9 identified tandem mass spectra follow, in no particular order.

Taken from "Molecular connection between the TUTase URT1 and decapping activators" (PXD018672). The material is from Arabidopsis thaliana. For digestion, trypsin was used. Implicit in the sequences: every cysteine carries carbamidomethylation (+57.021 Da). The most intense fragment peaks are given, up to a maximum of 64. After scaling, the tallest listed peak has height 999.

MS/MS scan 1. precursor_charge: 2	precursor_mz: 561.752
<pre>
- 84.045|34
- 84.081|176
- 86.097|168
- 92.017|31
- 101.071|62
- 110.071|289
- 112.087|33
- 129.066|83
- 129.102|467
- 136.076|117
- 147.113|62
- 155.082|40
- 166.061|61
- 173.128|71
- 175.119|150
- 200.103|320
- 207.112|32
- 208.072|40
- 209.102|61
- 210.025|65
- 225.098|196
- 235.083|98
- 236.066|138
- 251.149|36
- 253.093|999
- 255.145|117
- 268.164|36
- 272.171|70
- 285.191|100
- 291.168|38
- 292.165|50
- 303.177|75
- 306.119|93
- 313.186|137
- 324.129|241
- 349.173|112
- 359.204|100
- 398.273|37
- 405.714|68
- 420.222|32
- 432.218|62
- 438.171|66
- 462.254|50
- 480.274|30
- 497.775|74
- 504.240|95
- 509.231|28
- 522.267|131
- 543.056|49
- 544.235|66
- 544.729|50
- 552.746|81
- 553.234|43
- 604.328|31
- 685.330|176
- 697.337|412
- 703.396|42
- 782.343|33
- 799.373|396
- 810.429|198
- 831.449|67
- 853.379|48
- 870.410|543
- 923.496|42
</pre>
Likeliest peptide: DHANYYSPR (confident, 99%)
Theoretical neutral mass: 1121.4890 Da | Observed mass: 1121.489 Da
Fragment annotation:
y1	175.119
y2	272.171
y3	359.204
y4	522.267
y5	685.330
y6	799.373
y7	870.410
y8^2+	504.240
b2	253.093
b3	324.129
b4	438.171
y2-NH3	255.145
y6-NH3	782.343
y7-NH3	853.379
b2-H2O	235.083
b3-H2O	306.119
a2	225.098
precursor-H2O^2+	552.746
precursor-NH3^2+	553.234
HA internal	209.102
Imm-H	110.071
Imm-R-NH3	112.087
Imm-Y	136.076

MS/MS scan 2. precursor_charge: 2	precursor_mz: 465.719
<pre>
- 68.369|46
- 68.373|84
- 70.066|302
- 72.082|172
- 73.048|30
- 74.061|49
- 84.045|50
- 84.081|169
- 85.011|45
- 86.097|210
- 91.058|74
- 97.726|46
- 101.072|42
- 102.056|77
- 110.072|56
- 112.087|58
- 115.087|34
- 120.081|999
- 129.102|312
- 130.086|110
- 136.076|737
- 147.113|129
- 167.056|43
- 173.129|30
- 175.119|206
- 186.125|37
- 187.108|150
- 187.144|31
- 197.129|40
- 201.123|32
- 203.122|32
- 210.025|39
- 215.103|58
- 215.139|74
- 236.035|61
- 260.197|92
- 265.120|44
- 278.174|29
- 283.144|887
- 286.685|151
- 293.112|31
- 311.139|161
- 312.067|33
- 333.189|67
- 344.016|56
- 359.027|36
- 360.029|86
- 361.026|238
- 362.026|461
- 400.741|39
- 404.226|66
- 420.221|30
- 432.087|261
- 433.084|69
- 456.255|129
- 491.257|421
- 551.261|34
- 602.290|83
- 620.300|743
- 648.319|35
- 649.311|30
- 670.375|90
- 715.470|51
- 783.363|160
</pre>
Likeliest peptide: FYESASAR (confident, 99%)
Theoretical neutral mass: 929.4243 Da | Observed mass: 929.423 Da
Fragment annotation:
y1	175.119
y3	333.189
y4	404.226
y5	491.257
y6	620.300
y7	783.363
b2	311.139
y6-H2O	602.290
a2	283.144
YE-CO internal	265.120
YE internal	293.112
Imm-E-H2O	84.045
Imm-E	102.056
Imm-R-NH3	112.087
Imm-F	120.081
Imm-Y	136.076

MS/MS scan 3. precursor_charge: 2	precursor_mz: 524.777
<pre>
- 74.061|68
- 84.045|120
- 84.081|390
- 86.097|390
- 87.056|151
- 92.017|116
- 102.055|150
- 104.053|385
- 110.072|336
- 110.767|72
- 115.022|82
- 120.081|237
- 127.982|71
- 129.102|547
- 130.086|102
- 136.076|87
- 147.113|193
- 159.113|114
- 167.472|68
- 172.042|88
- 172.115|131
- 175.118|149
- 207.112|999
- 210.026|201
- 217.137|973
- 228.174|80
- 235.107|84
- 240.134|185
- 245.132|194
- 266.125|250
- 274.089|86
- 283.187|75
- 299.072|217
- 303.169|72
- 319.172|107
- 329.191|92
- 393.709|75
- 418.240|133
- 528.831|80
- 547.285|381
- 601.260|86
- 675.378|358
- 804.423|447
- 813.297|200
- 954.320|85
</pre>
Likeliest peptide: MIEKEVGSR (confident, 99%)
Theoretical neutral mass: 1047.5383 Da | Observed mass: 1047.539 Da
Fragment annotation:
y1	175.118
y3	319.172
y4	418.240
y5	547.285
y6	675.378
y7	804.423
b2	245.132
y6-H2O^2+	329.191
y7-H2O^2+	393.709
a2	217.137
Imm-E-H2O	84.045
Imm-K-NH3	84.081
Imm-L/I	86.097
Imm-E	102.055
Imm-M	104.053

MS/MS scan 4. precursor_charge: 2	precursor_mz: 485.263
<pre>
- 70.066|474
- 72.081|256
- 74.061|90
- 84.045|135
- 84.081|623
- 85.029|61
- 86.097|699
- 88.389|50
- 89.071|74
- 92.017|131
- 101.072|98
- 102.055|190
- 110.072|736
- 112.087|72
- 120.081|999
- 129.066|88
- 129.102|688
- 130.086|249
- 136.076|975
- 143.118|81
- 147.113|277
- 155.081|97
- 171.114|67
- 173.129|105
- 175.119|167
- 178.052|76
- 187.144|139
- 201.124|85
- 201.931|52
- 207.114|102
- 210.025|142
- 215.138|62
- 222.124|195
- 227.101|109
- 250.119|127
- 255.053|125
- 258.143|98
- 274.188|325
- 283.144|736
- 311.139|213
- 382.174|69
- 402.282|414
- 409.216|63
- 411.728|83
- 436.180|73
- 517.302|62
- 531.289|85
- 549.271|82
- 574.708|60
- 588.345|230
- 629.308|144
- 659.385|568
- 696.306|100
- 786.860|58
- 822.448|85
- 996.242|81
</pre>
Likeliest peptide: FYAADVRK (confident, 99%)
Theoretical neutral mass: 968.5080 Da | Observed mass: 968.511 Da
Fragment annotation:
y1	147.113
y3	402.282
y4	517.302
y5	588.345
y6	659.385
y7	822.448
y7^2+	411.728
b2	311.139
b3	382.174
y1-H2O	129.102
y1-NH3	130.086
a2	283.144
Imm-V	72.081
Imm-K-NH3	84.081
Imm-R-NH3	112.087
Imm-F	120.081
Imm-Y	136.076

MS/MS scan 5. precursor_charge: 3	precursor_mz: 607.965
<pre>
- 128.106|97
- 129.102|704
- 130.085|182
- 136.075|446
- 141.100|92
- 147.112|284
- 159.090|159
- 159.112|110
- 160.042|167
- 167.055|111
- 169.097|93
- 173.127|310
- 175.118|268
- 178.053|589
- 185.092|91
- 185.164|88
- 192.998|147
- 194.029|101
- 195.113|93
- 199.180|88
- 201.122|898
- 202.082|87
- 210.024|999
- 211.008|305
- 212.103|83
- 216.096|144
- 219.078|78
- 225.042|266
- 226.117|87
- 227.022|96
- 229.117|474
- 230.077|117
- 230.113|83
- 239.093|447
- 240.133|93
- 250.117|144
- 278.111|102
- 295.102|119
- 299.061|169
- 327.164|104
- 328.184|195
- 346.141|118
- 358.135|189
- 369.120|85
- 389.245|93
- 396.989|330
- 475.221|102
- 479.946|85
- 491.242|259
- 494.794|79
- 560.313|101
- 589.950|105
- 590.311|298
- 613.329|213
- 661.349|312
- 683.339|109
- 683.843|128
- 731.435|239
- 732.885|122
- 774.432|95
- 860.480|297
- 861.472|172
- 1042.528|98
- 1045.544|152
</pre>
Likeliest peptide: NDQVDMMKEGSVVTLR (probable, 90%)
Theoretical neutral mass: 1820.8761 Da | Protein: Nucleic acid-binding, OB-fold-like protein (At1g10590, Q9XIJ0) | Location: 88-103 | Observed mass: 1820.873 Da
Fragment annotation:
y1	175.118
y3	389.245
y7	731.435
y8	860.480
y9^2+	494.794
y10^2+	560.313
y12^2+	683.339
y13^2+	732.885
b2	230.077
b3	358.135
a2	202.082
y12^2+ 13C	683.843

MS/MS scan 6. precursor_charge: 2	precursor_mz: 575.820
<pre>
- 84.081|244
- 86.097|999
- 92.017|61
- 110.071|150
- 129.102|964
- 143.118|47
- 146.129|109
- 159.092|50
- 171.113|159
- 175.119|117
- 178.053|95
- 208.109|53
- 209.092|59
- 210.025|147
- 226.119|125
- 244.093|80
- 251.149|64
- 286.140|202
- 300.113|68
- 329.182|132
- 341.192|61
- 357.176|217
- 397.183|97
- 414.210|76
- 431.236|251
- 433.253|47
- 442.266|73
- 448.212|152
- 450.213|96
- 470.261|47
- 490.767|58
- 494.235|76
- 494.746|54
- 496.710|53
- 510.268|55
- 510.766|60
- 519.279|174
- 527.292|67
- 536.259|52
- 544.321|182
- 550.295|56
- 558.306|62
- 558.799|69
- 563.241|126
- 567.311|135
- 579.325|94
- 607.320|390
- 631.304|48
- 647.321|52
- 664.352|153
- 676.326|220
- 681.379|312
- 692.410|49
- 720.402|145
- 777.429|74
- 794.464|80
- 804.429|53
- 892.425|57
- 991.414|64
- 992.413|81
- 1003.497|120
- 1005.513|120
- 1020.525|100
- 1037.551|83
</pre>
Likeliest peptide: LGDAKSTFRR (confident, 99%)
Theoretical neutral mass: 1149.6255 Da | Observed mass: 1149.625 Da
Fragment annotation:
y1	175.119
y6	794.464
y7^2+	433.253
y8^2+	490.767
y9	1037.551
y9^2+	519.279
b2	171.113
b3	286.140
b4	357.176
y9-NH3	1020.525
y9-H2O^2+	510.268
y9-NH3^2+	510.766
a2	143.118
a4	329.182
precursor-NH3^2+	567.311
GDA internal	244.093
Imm-K-NH3	84.081
Imm-L/I	86.097

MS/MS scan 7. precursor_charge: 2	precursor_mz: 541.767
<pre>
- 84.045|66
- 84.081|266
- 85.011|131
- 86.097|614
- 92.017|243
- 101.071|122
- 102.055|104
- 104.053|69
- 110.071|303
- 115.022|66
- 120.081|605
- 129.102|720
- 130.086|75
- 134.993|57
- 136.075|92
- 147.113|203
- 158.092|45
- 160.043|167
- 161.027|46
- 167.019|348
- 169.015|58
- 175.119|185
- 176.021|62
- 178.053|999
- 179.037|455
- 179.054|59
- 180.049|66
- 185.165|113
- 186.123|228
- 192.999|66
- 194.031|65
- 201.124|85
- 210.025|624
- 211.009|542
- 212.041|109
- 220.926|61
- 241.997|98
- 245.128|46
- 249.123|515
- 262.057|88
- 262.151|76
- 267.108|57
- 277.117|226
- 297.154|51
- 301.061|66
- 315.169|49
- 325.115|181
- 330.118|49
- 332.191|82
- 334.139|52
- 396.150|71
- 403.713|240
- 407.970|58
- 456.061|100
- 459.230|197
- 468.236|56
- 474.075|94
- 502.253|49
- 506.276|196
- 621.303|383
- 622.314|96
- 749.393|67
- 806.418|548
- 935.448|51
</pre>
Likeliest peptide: FEGKDMLSR (confident, 99%)
Theoretical neutral mass: 1081.5226 Da | Observed mass: 1081.519 Da
Fragment annotation:
y1	175.119
y2	262.151
y4	506.276
y5	621.303
y6	749.393
y7	806.418
y7^2+	403.713
y8^2+	468.236
b2	277.117
b3	334.139
y1-NH3	158.092
y8-H2O^2+	459.230
a2	249.123
EGK-H2O internal	297.154
EGK internal	315.169
Imm-E-H2O	84.045
Imm-K-NH3	84.081
Imm-L/I	86.097
Imm-E	102.055
Imm-M	104.053
Imm-F	120.081

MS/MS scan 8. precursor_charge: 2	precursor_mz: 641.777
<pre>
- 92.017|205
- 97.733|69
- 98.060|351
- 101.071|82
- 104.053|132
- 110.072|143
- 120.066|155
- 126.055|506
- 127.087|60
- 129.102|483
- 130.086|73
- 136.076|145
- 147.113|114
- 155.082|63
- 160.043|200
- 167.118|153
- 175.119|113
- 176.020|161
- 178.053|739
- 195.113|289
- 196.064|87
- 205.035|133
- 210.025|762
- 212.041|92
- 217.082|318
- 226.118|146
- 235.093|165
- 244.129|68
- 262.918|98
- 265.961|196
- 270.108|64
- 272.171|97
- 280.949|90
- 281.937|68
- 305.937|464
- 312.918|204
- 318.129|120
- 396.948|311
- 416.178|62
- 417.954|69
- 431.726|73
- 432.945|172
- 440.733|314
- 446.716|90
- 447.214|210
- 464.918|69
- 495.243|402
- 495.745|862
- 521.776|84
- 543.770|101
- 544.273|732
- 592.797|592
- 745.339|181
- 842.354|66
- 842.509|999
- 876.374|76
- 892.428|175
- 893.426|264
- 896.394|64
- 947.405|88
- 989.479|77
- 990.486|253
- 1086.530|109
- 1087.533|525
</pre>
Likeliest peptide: DKDGSLEMATDT (probable, 90%)
Theoretical neutral mass: 1281.5395 Da | Observed mass: 1281.539 Da
Fragment annotation:
y1	120.066
y2	235.093
b2	244.129
b4	416.178
b7	745.339
b8	876.374
b9	947.405
y2-H2O	217.082
y3-H2O	318.129
b2-H2O	226.118
Imm-M	104.053

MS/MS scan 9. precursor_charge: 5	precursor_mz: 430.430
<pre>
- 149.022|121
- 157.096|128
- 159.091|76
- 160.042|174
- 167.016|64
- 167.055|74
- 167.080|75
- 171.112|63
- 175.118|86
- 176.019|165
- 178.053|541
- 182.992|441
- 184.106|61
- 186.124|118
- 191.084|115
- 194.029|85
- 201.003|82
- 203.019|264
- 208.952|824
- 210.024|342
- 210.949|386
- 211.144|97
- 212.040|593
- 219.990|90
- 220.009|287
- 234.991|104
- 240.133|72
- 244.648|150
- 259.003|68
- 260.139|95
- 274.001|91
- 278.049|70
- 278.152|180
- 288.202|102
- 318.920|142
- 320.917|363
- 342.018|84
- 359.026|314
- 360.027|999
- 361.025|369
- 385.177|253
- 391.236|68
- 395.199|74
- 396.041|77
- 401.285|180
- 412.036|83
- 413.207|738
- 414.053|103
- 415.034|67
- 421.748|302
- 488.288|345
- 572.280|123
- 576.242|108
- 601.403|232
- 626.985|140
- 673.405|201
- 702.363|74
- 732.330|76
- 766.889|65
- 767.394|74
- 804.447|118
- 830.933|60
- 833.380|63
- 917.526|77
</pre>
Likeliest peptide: LGVSMKNDEKELMGKPLMK (probable, 90%)
Theoretical neutral mass: 2147.1153 Da | Protein: Elongation factor 2 (LOS1, Q9ASR1) | Location: 301-319 | Observed mass: 2147.114 Da
Fragment annotation:
y2	278.152
y3	391.236
y4	488.288
y4^2+	244.648
y6	673.405
y7	804.447
y8	917.526
y16^3+	626.985
b2	171.112